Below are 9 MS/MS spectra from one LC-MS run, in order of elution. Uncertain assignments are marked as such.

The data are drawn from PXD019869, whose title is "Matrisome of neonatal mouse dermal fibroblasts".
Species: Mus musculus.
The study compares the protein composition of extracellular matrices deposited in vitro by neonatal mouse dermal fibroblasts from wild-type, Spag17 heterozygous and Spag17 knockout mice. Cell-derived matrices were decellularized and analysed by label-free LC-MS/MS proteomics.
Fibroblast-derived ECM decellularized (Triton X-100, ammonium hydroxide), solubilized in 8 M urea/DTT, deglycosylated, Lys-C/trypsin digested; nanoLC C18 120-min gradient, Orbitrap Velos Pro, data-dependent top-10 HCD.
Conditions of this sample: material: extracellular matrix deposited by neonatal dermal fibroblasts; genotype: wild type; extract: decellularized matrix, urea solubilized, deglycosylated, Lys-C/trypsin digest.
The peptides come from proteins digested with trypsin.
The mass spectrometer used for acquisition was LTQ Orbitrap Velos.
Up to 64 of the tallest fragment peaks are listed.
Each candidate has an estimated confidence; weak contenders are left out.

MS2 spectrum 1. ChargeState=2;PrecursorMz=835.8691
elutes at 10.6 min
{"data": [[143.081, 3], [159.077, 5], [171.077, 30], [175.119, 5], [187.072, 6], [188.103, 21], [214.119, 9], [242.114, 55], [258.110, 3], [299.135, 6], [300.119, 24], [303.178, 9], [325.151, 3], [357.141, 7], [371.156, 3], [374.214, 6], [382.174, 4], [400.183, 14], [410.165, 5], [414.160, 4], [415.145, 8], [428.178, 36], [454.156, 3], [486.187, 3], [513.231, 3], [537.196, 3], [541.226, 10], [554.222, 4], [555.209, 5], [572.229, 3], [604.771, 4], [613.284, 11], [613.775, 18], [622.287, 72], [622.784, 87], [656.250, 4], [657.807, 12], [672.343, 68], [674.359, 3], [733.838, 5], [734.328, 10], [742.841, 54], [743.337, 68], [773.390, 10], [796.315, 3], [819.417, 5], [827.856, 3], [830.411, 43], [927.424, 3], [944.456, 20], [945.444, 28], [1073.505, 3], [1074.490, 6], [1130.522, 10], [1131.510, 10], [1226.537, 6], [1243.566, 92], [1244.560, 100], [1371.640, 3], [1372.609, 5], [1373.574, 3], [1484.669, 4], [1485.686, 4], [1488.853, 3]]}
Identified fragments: {"143.081": "internal P(+15.99)G-CO", "159.077": "a2", "171.077": "internal P(+15.99)G", "175.119": "y1", "187.072": "b2", "242.114": "internal P(+15.99)GA", "299.135": "internal P(+15.99)GQ", "300.119": "b3", "303.178": "y3", "357.141": "b4", "371.156": "internal EP(+15.99)GA", "374.214": "y4", "400.183": "a5", "410.165": "b5-H2O", "414.160": "internal P(+15.99)GEN", "428.178": "b5", "513.231": "a6", "541.226": "b6", "572.229": "internal P(+15.99)GENGT", "613.284": "y13-H2O²⁺", "613.775": "y13-NH3²⁺", "622.287": "y13²⁺", "622.784": "y13²⁺ M+1", "657.807": "y14²⁺", "672.343": "y7", "733.838": "y16-H2O²⁺", "734.328": "y16-NH3²⁺", "742.841": "y16²⁺", "743.337": "y16²⁺ M+1", "773.390": "y8", "830.411": "y9", "927.424": "y10-NH3", "944.456": "y10", "1073.505": "y11", "1130.522": "y12", "1226.537": "y13-NH3", "1243.566": "y13", "1244.560": "y13 M+1", "1484.669": "y16"}
Hits:
1. GEP(+15.99)GAP(+15.99)GENGTP(+15.99)GQAGAR [likely]

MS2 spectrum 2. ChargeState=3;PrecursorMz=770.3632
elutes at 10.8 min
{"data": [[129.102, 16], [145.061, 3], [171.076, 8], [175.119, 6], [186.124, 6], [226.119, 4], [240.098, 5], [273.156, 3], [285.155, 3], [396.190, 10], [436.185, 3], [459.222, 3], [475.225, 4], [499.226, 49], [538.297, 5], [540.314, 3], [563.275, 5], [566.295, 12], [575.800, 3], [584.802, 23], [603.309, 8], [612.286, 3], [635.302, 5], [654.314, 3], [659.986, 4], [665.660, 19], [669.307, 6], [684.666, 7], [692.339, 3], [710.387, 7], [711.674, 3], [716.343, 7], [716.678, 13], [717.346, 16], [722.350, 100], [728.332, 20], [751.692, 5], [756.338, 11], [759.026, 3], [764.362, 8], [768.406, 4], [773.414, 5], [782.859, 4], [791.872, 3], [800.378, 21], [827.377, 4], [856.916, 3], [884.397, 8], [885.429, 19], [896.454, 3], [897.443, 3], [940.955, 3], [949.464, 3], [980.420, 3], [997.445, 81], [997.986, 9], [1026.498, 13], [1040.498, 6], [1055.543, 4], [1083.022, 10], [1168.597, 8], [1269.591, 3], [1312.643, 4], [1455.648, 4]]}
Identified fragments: {"145.061": "b2", "171.076": "internal P(+15.99)G", "175.119": "y1", "186.124": "internal KG", "240.098": "b3-H2O", "273.156": "internal SGK", "475.225": "y4", "499.226": "y10²⁺", "540.314": "internal P(+15.99)QGIK", "563.275": "y11²⁺", "612.286": "y5", "635.302": "y13²⁺", "669.307": "y6", "684.666": "y21³⁺", "722.350": "y22³⁺", "728.332": "y15²⁺", "756.338": "y7", "764.362": "precursor-H2O³⁺", "827.377": "y8", "884.397": "y9", "980.420": "y10-NH3", "997.445": "y10", "997.986": "y20²⁺", "1026.498": "y21²⁺", "1040.498": "b11", "1083.022": "y22²⁺", "1269.591": "y13", "1312.643": "b14", "1455.648": "y15"}
Hits:
1. GSP(+15.99)GP(+15.99)QGIKGESGKP(+15.99)GASGHNGER [unlikely]

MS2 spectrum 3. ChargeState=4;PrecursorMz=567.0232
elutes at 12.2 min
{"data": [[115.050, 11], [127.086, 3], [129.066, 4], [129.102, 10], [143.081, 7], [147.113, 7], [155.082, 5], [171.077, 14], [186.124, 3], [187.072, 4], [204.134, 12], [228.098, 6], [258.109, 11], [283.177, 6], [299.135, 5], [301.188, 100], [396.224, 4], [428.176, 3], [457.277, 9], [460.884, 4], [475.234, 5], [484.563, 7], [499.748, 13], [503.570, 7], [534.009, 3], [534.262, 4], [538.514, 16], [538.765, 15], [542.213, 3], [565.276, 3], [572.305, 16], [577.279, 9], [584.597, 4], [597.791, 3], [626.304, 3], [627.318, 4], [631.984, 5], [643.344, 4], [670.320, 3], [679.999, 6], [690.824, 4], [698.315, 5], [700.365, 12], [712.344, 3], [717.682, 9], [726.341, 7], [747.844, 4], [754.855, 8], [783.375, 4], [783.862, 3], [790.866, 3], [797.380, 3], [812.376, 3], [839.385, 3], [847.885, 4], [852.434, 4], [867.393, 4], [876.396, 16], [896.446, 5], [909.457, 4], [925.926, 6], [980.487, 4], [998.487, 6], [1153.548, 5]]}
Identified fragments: {"115.050": "b2", "127.086": "internal GP-CO", "129.066": "internal GA", "129.102": "y1-H2O", "143.081": "internal GP(+15.99)-CO", "147.113": "y1", "155.082": "internal GP", "171.077": "internal GP(+15.99)", "186.124": "y2-H2O", "187.072": "internal GE", "204.134": "y2", "228.098": "b3", "258.109": "internal P(+15.99)GS", "283.177": "y3-H2O", "299.135": "internal P(+15.99)GGA", "301.188": "y3", "396.224": "internal P(+15.99)GPK", "428.176": "internal P(+15.99)GSP(+15.99)G", "457.277": "y5", "460.884": "b15³⁺", "499.748": "y12²⁺", "538.514": "y24⁴⁺", "538.765": "y24⁴⁺ M+1", "572.305": "y6", "631.984": "y21³⁺", "643.344": "y7", "679.999": "y23³⁺", "690.824": "b15²⁺", "700.365": "y8", "712.344": "y16-H2O²⁺", "717.682": "y24³⁺", "747.844": "b17²⁺", "980.487": "y12-H2O", "998.487": "y12"}
Hits:
1. GGP(+15.99)GSP(+15.99)GPKGEKGEP(+15.99)GGAGADGVPGK [likely]

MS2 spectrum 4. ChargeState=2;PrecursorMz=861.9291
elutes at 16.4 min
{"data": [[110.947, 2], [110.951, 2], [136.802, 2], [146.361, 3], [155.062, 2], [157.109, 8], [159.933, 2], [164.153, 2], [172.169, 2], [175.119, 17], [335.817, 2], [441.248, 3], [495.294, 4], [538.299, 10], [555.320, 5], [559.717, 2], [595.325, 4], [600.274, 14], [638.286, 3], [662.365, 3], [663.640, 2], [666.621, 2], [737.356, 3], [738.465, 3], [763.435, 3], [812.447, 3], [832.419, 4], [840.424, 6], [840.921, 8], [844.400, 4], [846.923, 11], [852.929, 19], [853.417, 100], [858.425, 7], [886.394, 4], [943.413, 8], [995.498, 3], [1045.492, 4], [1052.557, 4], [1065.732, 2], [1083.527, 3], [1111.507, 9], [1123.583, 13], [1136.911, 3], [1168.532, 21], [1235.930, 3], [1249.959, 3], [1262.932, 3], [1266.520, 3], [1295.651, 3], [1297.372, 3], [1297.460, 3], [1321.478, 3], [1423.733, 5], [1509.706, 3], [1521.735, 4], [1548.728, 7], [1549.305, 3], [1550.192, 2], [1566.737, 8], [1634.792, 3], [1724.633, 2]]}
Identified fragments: {"157.109": "y1-H2O", "175.119": "y1", "441.248": "y4-NH3", "538.299": "y5-NH3", "555.320": "y5", "595.325": "y6-NH3", "600.274": "b6", "852.929": "precursor-H2O²⁺", "853.417": "precursor-NH3²⁺", "886.394": "b10", "943.413": "b11", "1052.557": "y12", "1111.507": "b13", "1123.583": "y13", "1168.532": "b14", "1509.706": "y17", "1548.728": "b18", "1566.737": "y18"}
Hits:
1. RGSP(+15.99)GEAGSAGPAGPP(+15.99)GLR [likely]

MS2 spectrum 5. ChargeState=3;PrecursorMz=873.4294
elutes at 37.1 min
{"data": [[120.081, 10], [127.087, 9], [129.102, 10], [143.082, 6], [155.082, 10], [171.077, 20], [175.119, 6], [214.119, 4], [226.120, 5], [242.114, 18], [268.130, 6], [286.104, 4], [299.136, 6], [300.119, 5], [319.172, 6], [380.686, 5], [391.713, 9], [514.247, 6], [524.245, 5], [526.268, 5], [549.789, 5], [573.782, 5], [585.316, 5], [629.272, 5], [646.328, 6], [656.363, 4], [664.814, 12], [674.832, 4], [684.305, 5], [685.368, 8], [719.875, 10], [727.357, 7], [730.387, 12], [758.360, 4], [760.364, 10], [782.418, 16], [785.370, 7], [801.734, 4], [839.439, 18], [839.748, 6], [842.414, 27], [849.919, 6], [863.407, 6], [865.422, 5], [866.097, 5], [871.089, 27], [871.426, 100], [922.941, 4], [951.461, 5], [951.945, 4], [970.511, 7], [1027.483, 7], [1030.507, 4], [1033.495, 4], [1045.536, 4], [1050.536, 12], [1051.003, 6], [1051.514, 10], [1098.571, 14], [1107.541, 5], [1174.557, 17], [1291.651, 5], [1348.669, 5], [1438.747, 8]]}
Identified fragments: {"120.081": "imm(F)", "226.120": "internal PAG", "573.782": "b11-H2O²⁺", "727.357": "y14²⁺", "730.387": "b7", "871.426": "y17-NH3²⁺", "951.945": "b20²⁺"}
Hits:
1. DYALLGPEHPAGAGAAEPQGWIHFI as its M+1 isotope [unlikely]
2. HSRTFLVEAGVGELWAEMQEGDR as its M+1 isotope [unlikely]
3. DYALLGPEHPAGAGAAEPQ(+0.98)GWIHFI [unlikely]

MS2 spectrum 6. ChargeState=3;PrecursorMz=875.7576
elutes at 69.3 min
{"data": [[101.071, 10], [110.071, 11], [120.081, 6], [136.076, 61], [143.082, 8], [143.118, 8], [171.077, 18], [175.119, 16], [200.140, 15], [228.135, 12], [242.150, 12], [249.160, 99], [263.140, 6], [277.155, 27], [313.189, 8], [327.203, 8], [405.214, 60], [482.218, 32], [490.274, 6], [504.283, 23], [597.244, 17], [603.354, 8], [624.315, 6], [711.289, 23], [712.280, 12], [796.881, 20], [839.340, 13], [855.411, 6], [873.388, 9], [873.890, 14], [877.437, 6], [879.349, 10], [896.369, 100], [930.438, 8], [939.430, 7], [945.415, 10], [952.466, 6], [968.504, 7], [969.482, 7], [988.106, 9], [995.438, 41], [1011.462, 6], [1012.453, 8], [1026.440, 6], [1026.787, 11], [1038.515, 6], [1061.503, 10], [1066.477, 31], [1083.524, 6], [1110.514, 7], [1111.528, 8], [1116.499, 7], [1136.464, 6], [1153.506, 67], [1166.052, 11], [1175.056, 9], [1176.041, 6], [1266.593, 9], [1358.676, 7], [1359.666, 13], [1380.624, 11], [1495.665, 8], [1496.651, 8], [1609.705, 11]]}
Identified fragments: {"101.071": "imm(Q)", "110.071": "imm(H)", "120.081": "imm(F)", "136.076": "imm(Y)", "175.119": "y1", "200.140": "internal QV-CO", "228.135": "internal QV", "242.150": "internal IQ", "249.160": "a2", "263.140": "internal VY", "277.155": "b2", "327.203": "internal QVV", "405.214": "b3", "482.218": "y3", "504.283": "b4", "597.244": "y4", "603.354": "b5", "711.289": "y5", "839.340": "y6", "873.890": "y15²⁺", "879.349": "y7-NH3", "896.369": "y7", "995.438": "y8", "1061.503": "y18²⁺", "1066.477": "y9", "1153.506": "y10", "1166.052": "y20-H2O²⁺", "1175.056": "y20²⁺", "1266.593": "y11", "1359.666": "b11", "1380.624": "y12", "1495.665": "y13", "1609.705": "y14"}
Hits:
1. YIQVVYLHNN(+0.98)NISAVGQNDFC(+57.02)R [likely]
2. YIQVVYLHNNN(+0.98)ISAVGQNDFC(+57.02)R [unlikely]
3. YIQVVYLHN(+0.98)NNISAVGQNDFC(+57.02)R [unlikely]
These differ only in where the modification sits.

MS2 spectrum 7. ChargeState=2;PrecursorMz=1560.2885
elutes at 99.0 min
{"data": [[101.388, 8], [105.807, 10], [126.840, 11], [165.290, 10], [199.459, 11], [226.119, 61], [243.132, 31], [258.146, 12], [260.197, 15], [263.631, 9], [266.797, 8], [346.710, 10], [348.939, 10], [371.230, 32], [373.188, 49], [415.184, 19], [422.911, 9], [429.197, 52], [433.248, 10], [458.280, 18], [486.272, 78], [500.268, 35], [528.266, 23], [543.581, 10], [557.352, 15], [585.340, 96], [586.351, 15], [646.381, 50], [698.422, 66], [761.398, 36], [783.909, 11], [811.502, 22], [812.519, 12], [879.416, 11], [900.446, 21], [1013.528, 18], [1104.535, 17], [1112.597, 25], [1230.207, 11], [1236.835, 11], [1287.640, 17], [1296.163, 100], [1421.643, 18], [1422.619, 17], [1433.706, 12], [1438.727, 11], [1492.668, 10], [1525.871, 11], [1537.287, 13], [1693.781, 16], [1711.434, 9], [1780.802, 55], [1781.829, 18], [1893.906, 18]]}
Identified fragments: {"226.119": "internal PQ", "243.132": "b2", "258.146": "internal SAV", "260.197": "y2", "371.230": "y3-H2O", "373.188": "internal PQF", "415.184": "internal EEGV", "429.197": "b4", "486.272": "internal PQFL", "500.268": "a5", "528.266": "b5", "585.340": "internal PQFLV", "646.381": "y6", "698.422": "internal PQFLVL", "761.398": "y7", "900.446": "b8", "1013.528": "b9", "1104.535": "y10", "1112.597": "b10", "1287.640": "y24-NH3²⁺", "1296.163": "y24²⁺", "1421.643": "y13", "1438.727": "y27²⁺", "1693.781": "y16", "1780.802": "y17", "1893.906": "y18"}
Hits:
1. IEEGVPQFLVLISSGKSDDEVDDSAVELK as its M+1 isotope [confident]
Bond coverage: 14 of 28

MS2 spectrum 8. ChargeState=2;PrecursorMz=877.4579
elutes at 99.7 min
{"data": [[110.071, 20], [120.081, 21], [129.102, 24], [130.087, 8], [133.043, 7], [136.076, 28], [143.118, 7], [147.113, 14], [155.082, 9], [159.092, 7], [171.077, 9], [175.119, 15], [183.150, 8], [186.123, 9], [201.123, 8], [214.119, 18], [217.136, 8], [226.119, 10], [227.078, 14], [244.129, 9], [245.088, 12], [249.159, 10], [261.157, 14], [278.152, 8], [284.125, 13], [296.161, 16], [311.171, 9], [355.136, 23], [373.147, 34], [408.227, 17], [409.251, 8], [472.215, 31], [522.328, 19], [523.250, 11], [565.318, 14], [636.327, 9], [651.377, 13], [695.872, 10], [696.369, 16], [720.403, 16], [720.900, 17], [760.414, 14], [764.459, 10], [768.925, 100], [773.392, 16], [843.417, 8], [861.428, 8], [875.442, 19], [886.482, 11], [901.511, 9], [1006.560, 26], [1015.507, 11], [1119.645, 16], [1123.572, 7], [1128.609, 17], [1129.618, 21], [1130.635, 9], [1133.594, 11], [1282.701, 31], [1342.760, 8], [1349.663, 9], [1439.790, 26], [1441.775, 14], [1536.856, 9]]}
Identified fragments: {"129.102": "y1-H2O", "130.087": "y1-NH3", "136.076": "imm(Y)", "147.113": "y1", "227.078": "b3-H2O", "245.088": "b3", "355.136": "b4-H2O", "373.147": "b4", "472.215": "b5", "522.328": "y4", "651.377": "y5", "764.459": "y6", "1006.560": "y9", "1119.645": "y10", "1282.701": "y11"}
Hits:
1. (+43.01)-GGSQVYIGNALEYVLK [probable]
Error: -1.9 ppm; Bond coverage: 9 of 15

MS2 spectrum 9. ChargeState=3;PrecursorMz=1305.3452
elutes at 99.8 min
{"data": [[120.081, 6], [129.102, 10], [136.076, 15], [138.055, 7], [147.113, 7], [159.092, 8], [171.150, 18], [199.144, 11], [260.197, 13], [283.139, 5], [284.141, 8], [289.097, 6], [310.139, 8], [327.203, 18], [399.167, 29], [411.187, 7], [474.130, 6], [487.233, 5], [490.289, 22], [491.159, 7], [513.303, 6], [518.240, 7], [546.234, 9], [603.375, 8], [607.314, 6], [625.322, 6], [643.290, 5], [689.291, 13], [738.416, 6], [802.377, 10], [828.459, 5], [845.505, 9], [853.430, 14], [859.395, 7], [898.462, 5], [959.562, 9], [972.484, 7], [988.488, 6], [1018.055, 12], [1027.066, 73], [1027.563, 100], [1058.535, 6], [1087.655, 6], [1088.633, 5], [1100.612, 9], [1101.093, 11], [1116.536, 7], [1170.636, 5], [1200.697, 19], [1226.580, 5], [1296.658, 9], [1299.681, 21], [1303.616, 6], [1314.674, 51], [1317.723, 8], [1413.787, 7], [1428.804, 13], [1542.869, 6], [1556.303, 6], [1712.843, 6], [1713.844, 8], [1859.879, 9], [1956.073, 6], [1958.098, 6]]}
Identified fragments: {"120.081": "imm(F)", "129.102": "y1-H2O", "147.113": "y1", "159.092": "imm(W)", "171.150": "a2", "199.144": "b2", "260.197": "y2", "284.141": "internal PW", "289.097": "internal QC(+57.02)", "310.139": "internal PPD", "327.203": "b3", "399.167": "internal PWD", "411.187": "internal PPDT", "487.233": "b4", "490.289": "y4", "491.159": "internal QC(+57.02)SD", "546.234": "internal PWDF", "603.375": "y5", "625.322": "internal PPDTTL", "643.290": "internal PWDFP", "689.291": "b6", "802.377": "b7", "845.505": "y7", "859.395": "b8", "959.562": "y8", "972.484": "b9", "1018.055": "y18-H2O²⁺", "1027.066": "y18²⁺", "1027.563": "y18²⁺ M+1", "1100.612": "y19²⁺", "1200.697": "y10", "1296.658": "b12-H2O", "1299.681": "y22²⁺", "1314.674": "b12", "1428.804": "y12", "1712.843": "b15", "1713.844": "b15 M+1", "1859.879": "b16", "1956.073": "y17"}
Hits:
1. VVQC(+57.02)SDLGLDKVPWDFPPDTTLLDLQNNKITEIK as its M+2 isotope [confident]
Bond coverage: 19 of 33